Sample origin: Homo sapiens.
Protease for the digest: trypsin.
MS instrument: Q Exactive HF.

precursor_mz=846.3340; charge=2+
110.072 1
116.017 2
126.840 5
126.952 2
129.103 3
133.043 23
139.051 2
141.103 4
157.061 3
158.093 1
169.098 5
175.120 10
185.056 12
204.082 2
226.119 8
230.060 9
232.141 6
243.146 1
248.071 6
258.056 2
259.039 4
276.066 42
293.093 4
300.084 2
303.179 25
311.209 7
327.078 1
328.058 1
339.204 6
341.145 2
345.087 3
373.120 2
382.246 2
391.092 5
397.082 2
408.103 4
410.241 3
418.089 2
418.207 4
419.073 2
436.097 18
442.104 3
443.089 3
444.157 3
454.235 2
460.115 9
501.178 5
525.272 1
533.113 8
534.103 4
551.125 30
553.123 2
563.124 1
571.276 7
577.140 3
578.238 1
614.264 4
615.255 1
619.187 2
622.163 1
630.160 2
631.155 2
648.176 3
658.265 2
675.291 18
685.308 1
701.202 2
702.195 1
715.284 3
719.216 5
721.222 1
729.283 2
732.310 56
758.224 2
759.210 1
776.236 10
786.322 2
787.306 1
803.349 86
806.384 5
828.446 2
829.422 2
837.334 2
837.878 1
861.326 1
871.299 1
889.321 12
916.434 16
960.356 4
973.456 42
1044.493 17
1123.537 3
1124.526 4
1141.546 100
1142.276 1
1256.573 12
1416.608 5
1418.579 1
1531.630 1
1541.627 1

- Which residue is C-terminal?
  R = arginine.

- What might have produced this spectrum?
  {"C(cam)DC(cam)DPAGIAGPC(cam)DAGR": 0.99}

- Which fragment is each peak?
  a1+ (133.043); int PA-CO (141.103); y1-NH3+ (158.093); int PA (169.098); y1+ (175.120); int PAG (226.119); y2+ (232.141); a2+ (248.071); b2-H2O+ (258.056); b2+ (276.066); y3+ (303.179); int PAGI (339.204); int DPAG (341.145); int C(cam)DP (373.120); int DC(cam)D (391.092); a3+ (408.103); int PAGIA (410.241); b3-H2O+ (418.089); y4+ (418.207); b3+ (436.097); int C(cam)DPA (444.157); int PC(cam)DAG (501.178); b4-H2O+ (533.113); b4+ (551.125); y12++ (571.276); y5+ (578.238); b5+ (648.176); y6-NH3+ (658.265); y6+ (675.291); b6-H2O+ (701.202); y7-NH3+ (715.284); b6+ (719.216); y7+ (732.310); b7-H2O+ (758.224); b7+ (776.236); y8-NH3+ (786.322); y8+ (803.349); precursor-H2O++ (837.334); a8+ (861.326); b8+ (889.321); y9+ (916.434); b9+ (960.356); y10+ (973.456); y11+ (1044.493); y12-H2O+ (1123.537); y12-NH3+ (1124.526); y12+ (1141.546); y13+ (1256.573); y14+ (1416.608); y15+ (1531.630)

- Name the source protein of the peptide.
  Laminin subunit gamma-2 (LAMC2, Q13753), residues 139 to 154.